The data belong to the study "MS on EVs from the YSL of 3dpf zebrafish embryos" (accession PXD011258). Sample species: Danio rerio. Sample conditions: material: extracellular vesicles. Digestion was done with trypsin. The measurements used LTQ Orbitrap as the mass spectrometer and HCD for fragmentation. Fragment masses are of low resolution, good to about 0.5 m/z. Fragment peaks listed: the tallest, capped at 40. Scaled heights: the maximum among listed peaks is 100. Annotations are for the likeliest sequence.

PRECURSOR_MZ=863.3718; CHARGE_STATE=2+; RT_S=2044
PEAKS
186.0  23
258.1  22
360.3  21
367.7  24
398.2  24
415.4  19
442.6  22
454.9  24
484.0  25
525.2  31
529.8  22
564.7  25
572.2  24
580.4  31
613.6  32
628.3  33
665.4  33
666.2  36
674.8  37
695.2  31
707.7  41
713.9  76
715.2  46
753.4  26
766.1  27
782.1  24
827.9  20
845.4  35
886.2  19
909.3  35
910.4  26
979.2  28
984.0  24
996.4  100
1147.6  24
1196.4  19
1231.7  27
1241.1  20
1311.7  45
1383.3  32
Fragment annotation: 666.2 y5; 909.3 y8; 996.4 y9; 1196.4 y11; 1311.7 y12; 415.4 b5; 1147.6 b13; 979.2 y9-NH3; 398.2 b5-NH3; 910.4 y8 isotope
Candidate peptides:
1. SAANADSISGSVSC[+57.0215]DER (0.90)
Monoisotopic mass: 1724.7272 Da
Error: +1.1 ppm
Protein: Si:ch211-11k18.4 (si:ch211-11k18.4, E7F0T8)
Protein's organism: Danio rerio
Neutral mass: 1724.729 Da